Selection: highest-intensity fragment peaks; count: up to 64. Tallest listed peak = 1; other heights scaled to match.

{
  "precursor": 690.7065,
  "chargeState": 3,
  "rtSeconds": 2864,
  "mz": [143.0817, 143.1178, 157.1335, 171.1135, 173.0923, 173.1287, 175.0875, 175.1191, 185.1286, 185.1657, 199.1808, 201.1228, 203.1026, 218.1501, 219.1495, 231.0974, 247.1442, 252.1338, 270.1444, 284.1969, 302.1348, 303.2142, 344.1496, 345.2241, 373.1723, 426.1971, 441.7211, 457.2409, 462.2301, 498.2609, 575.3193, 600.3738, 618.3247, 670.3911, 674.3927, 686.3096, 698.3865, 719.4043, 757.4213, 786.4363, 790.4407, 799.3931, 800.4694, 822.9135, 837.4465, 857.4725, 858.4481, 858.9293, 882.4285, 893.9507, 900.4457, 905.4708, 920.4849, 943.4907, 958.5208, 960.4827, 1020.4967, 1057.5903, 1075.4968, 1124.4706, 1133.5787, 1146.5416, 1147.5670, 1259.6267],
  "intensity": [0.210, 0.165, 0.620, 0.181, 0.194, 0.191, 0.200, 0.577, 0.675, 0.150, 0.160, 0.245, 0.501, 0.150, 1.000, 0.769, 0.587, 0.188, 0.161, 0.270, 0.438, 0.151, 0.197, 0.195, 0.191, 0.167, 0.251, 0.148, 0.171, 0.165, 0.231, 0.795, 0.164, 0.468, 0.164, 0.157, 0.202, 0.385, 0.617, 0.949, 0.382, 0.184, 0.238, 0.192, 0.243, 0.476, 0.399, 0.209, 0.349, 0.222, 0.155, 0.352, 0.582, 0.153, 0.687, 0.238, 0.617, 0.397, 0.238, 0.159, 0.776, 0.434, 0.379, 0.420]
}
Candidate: TEAAAAGNLTIVTAGEPATIAK, probability 0.99
Mods: none
Formula: C89H152N24O32
Error: -1.3 ppm
Share of listed intensity explained: 32%
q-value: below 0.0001
Protein match: Dehydrogenase (FRAAL1509, Q0RQK9)
Species: Frankia alni
Stretches of unproven order: T1-E2, A5-N8, G15-E16, P17-I20, A21-K22
Fragment annotation: 201.1228: y2-NH3, 203.1026: a2, 218.1501: y2, 231.0974: b2, 252.1338: int. PAT-H2O, 270.1444: int. PAT, 302.1348: b3, 373.1723: b4, 426.1971: b5-H2O, 600.3738: y6, 686.3096: b8, 786.4363: y8, 799.3931: b9, 857.4725: y9, 882.4285: b10-H2O, 900.4457: b10, 958.5208: y10, 1057.5903: y11
Apparently also in the isolation window: AIVAAGGSAIIADLNDERGEK, charge 3, m/z 690.70; its peaks: 185.1286: b2, 284.1969: b3, 618.3247: y5, 698.3865: b9, 1075.4968: y9, 1146.5416: y10, 1259.6267: y11

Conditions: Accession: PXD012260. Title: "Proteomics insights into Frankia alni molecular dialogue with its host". The sample analysed here came from Frankia alni ACN14a. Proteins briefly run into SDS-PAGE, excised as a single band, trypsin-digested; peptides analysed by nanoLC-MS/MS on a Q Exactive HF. Experimental condition: strain: ACN14a. The proteins underwent trypsin digestion.